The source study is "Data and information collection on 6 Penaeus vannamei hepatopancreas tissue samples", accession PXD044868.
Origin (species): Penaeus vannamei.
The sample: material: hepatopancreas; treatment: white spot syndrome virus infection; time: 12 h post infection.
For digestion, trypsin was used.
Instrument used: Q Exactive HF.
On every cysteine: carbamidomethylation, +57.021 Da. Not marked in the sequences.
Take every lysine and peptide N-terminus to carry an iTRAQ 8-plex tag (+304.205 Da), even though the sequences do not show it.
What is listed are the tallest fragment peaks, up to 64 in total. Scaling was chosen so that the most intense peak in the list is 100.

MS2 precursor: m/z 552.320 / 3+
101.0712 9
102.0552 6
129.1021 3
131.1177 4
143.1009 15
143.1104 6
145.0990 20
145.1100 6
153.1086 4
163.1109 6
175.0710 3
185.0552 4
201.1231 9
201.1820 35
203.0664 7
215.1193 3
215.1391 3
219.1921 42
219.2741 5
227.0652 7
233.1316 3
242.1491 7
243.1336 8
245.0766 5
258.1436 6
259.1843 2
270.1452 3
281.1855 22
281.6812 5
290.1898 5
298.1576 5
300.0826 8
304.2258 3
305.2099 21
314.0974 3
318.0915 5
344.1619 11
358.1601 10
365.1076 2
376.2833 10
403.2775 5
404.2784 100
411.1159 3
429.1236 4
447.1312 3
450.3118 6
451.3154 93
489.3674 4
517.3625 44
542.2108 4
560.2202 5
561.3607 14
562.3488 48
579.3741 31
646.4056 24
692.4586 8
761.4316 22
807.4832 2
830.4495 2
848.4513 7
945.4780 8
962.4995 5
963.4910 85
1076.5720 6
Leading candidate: VLEDSDLQK (99%)
Bond coverage: 8 of 8
Precursor neutral mass: 1653.938 Da
Ion assignments: {"y1": 451.3154, "y2": 579.3741, "y2²⁺": 290.1898, "y3": 692.4586, "y4": 807.4832, "b1": 404.2784, "b2": 517.3625, "b3": 646.4056, "b4": 761.4316, "b6": 963.4910, "b7": 1076.5720, "y2-H2O": 561.3607, "y2-NH3": 562.3488, "b5-H2O": 830.4495, "b6-H2O": 945.4780, "a1": 376.2833, "a2": 489.3674, "int. DS-CO": 175.0710, "int. DS-H2O": 185.0552, "int. DS": 203.0664, "int. LE-CO": 215.1391, "int. ED-H2O": 227.0652, "int. LQ": 242.1491, "int. LE": 243.1336, "int. ED": 245.0766, "int. DSD-H2O": 300.0826, "int. DSD": 318.0915, "int. LED": 358.1601, "int. EDSD": 447.1312, "Imm-Q": 101.0712, "Imm-E": 102.0552, "tag ion": 305.2099}